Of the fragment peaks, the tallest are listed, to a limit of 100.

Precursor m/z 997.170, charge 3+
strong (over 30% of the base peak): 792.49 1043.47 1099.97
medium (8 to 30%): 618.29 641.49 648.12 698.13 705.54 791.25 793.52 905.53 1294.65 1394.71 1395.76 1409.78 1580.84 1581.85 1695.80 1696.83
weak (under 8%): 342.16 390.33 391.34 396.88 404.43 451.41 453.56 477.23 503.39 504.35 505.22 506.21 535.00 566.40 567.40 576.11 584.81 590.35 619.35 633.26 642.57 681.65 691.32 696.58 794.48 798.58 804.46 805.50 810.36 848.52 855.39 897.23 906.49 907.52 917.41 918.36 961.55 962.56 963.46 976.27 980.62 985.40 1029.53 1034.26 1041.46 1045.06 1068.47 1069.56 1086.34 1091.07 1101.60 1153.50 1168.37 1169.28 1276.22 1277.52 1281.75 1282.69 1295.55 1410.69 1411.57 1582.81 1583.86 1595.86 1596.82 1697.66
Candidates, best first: {"[TMTpro]-VYENDDQLLWDPEYLPEDK[TMTpro]": 0.99}
Calculated monoisotopic mass: 2988.4890 Da
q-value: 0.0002
Protein match: Mesoderm induction early response protein 1 (MIER1, Q8N108)
Residues: 205-223
Taxon: Homo sapiens
Precursor neutral mass: 2988.488 Da
Order not shown by the fragments: V1-Q7, P12-E13, P16-D18
Explained peaks: 451.41 is y1 | 792.49 is y4 | 396.88 is y4++ | 905.53 is y5 | 1068.47 is y6 | 1294.65 is y8 | 648.12 is y8++ | 1409.78 is y9 | 705.54 is y9++ | 1595.86 is y10 | 798.58 is y10++ | 584.81 is b7++ | 1281.75 is b8 | 641.49 is b8++ | 1394.71 is b9 | 698.13 is b9++ | 1580.84 is b10 | 791.25 is b10++ | 1695.80 is b11 | 961.55 is b13++ | 1043.47 is b14++ | 1099.97 is b15++ | 793.52 is y4 isotope | 906.49 is y5 isotope | 1069.56 is y6 isotope | 1282.69 is b8 isotope | 1295.55 is y8 isotope | 1395.76 is b9 isotope | 1410.69 is y9 isotope | 1581.85 is b10 isotope | 1596.82 is y10 isotope | 1696.83 is b11 isotope

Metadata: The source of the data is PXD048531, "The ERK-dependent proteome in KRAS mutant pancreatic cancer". Origin (species): Homo sapiens. Recorded for this sample: material: cultured cells; health: pancreatic ductal adenocarcinoma (KRAS mutant); extract: total peptides (global proteome); multiplexed conditions: SCH772984 1 uM vs vehicle (DMSO), 1 h and 24 h; fraction: 8. enzyme=trypsin. Acquisition: CID on Orbitrap Fusion Lumos. Low-resolution MS/MS; allow 0.5 m/z on fragment masses.